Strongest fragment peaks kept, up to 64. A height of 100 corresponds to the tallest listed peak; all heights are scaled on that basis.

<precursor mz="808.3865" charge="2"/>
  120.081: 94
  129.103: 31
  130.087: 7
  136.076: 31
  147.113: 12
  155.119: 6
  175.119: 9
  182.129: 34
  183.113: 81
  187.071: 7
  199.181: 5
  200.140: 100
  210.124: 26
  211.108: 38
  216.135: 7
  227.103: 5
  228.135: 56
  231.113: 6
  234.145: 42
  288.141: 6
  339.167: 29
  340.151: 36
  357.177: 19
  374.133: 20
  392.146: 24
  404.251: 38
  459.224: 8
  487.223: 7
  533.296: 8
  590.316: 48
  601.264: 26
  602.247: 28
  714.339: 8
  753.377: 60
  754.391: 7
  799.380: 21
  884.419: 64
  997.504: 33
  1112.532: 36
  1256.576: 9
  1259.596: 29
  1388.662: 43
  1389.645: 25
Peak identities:
* 147.113 = y1
* 234.145 = y2
* 404.251 = y4
* 533.296 = y5
* 590.316 = y6
* 753.377 = y7
* 884.419 = y8
* 997.504 = y9
* 1112.532 = y10
* 1259.596 = y11
* 228.135 = b2
* 357.177 = b3
* 129.103 = y1-H2O
* 130.087 = y1-NH3
* 216.135 = y2-H2O
* 210.124 = b2-H2O
* 211.108 = b2-NH3
* 339.167 = b3-H2O
* 340.151 = b3-NH3
* 487.223 = b4-NH3
* 601.264 = b5-H2O
* 602.247 = b5-NH3
* 200.140 = a2
* 799.380 = parent-H2O 2+
* 187.071 = int. GE
* 374.133 = int. EFD-H2O
* 392.146 = int. EFD
* 120.081 = immonium F
* 136.076 = immonium Y
Likeliest peptide: QVEFDIMYGEGISK, high, 99%
Mods: none; Molecular formula: C72H110N16O24S; Theoretical neutral mass: 1614.7600 Da; Precursor mass error: -0.9 ppm; Explained intensity: 79%; Backbone bonds with an ion: 11 of 13; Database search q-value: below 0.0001; Protein: Protein RecA (recA, P95469); Species: Paracoccus denitrificans; Precursor neutral mass: 1614.758 Da; Residues the ladder does not order: Q1-V2, G11-I12

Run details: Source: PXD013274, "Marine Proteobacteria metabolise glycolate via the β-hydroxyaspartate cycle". The specimen is from Paracoccus denitrificans PD1222. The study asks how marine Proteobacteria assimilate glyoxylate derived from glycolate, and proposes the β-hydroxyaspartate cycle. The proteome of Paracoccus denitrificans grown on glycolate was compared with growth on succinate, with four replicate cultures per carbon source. Sample conditions: strain: PD1222; material: cells; time: mid-exponential phase; extract: SDS lysate, tryptic peptides (SP3). Enzyme used for proteolysis: trypsin. The instrument used was Q Exactive.